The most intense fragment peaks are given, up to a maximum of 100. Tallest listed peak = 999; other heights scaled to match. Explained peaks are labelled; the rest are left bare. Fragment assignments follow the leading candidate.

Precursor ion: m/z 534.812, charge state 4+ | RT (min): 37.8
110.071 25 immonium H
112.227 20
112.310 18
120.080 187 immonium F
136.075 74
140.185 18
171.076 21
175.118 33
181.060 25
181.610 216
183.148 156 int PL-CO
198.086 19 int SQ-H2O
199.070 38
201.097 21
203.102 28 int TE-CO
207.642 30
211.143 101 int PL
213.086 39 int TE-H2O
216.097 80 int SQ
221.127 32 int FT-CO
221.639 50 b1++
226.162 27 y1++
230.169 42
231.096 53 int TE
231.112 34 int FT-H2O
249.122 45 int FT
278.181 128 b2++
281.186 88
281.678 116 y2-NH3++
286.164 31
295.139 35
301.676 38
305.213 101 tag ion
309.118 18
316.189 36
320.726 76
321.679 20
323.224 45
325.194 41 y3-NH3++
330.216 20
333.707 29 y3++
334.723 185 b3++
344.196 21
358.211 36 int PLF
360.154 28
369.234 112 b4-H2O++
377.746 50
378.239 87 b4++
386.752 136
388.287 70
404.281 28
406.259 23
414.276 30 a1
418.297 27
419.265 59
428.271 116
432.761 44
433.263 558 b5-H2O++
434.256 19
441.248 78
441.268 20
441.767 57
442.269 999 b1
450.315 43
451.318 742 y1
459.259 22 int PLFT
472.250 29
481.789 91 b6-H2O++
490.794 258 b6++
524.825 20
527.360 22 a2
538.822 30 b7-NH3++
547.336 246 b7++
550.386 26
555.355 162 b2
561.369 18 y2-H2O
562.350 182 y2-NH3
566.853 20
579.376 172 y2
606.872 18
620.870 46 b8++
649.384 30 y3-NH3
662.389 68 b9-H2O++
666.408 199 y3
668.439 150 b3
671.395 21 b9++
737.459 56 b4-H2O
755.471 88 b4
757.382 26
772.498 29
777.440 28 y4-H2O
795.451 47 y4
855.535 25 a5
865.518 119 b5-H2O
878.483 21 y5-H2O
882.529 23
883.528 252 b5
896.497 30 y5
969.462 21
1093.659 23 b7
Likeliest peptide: [+304.2071]-HLLSQPLFTESQK[+304.2071]
Assignment confidence: 0.99
Molecular formula: C85[13C]14H160N20[15N]4O27 | Backbone bonds with an ion: 12 of 12 | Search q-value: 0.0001 | Protein match: ATP-dependent RNA helicase DDX24 (DDX24, Q9GZR7) | Location: 794-806 | Protein's organism: Homo sapiens | Precursor neutral mass: 2135.219 Da | Order not fixed by the main ion series: none

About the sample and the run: Taxonomy: Homo sapiens. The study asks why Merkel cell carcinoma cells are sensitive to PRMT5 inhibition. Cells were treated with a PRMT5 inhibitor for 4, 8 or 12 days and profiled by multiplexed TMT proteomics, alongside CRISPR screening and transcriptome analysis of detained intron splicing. Sample details: material: Merkel cell carcinoma cells. Cleavage enzyme: trypsin. Spectra were recorded on Orbitrap Eclipse using HCD fragmentation.